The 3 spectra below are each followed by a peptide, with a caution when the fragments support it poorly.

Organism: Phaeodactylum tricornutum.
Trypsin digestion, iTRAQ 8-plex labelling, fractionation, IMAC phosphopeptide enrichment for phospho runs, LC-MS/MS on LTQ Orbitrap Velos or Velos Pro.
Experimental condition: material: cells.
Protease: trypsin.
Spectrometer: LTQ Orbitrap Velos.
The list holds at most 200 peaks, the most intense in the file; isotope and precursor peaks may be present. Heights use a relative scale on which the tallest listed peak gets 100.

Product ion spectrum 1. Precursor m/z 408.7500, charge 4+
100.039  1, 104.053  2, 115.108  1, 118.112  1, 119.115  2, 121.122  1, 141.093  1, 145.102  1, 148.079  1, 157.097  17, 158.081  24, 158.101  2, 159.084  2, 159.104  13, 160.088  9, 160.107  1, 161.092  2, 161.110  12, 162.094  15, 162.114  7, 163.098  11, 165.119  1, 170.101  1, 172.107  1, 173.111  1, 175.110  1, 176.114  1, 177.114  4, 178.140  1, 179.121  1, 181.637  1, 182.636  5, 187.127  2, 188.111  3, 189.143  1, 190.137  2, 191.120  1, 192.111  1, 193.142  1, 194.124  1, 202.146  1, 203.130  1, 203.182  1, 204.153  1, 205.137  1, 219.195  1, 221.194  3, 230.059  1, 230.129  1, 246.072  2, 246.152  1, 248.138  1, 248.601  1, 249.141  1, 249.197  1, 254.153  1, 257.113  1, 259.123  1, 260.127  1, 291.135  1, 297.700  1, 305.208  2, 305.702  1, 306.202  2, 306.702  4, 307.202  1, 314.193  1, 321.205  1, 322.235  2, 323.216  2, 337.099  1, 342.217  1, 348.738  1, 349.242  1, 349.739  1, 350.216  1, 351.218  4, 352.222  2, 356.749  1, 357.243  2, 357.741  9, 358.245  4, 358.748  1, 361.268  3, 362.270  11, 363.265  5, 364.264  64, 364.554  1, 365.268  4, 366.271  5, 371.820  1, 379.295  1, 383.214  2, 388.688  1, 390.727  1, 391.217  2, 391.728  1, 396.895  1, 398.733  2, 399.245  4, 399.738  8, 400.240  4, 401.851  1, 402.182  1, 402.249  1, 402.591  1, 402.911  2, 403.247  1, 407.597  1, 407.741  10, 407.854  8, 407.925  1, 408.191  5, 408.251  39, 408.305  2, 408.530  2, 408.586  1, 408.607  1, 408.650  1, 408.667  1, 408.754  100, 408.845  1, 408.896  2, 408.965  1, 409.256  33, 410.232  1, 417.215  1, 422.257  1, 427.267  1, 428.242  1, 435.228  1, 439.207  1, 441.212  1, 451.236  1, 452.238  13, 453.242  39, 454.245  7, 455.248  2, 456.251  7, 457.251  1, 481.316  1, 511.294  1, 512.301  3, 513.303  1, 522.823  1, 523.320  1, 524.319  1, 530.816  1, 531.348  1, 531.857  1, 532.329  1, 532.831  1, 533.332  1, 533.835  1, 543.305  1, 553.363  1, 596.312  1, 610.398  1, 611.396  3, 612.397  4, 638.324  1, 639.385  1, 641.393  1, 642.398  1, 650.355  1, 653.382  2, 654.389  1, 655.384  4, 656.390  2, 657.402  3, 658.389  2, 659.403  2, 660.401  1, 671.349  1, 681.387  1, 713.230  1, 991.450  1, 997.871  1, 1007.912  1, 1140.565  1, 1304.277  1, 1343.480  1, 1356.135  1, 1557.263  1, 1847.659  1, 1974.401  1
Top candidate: not identified

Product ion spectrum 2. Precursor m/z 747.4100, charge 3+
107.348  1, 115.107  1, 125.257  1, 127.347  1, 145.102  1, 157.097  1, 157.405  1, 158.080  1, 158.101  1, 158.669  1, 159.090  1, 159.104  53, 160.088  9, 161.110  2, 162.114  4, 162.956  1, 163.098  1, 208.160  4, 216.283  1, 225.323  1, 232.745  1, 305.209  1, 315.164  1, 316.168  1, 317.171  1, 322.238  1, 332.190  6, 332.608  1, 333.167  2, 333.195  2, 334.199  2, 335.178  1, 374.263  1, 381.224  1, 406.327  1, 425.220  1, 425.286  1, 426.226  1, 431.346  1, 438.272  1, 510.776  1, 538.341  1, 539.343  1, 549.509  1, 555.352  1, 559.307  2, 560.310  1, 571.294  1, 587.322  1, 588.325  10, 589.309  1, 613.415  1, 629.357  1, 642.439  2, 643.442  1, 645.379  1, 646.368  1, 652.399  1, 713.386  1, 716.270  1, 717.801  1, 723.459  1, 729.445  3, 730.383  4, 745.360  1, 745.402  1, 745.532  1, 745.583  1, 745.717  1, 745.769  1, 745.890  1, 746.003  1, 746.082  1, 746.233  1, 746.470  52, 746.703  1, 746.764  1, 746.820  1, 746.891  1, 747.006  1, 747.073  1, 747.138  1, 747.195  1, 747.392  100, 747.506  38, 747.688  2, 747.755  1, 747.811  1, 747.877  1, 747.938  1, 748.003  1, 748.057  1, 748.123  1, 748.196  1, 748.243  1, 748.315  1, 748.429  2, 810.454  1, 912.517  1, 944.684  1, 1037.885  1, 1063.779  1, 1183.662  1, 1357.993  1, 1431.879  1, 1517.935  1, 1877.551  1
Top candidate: none found

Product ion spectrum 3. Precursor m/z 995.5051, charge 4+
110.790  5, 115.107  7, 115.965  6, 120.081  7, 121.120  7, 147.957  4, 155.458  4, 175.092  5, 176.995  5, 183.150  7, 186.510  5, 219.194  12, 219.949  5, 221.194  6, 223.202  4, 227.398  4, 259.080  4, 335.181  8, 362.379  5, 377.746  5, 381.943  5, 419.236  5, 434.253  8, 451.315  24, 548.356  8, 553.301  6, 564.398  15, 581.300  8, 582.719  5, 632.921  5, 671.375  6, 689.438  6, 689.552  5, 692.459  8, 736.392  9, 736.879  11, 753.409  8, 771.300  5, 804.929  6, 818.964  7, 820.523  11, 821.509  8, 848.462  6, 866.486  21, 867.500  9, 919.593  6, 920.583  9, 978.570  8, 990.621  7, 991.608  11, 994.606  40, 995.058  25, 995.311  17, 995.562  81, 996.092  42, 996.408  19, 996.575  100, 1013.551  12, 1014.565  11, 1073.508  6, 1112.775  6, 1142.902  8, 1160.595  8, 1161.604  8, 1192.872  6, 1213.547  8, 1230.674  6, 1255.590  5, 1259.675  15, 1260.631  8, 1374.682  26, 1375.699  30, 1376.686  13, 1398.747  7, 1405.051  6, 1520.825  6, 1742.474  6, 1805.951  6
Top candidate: no confident match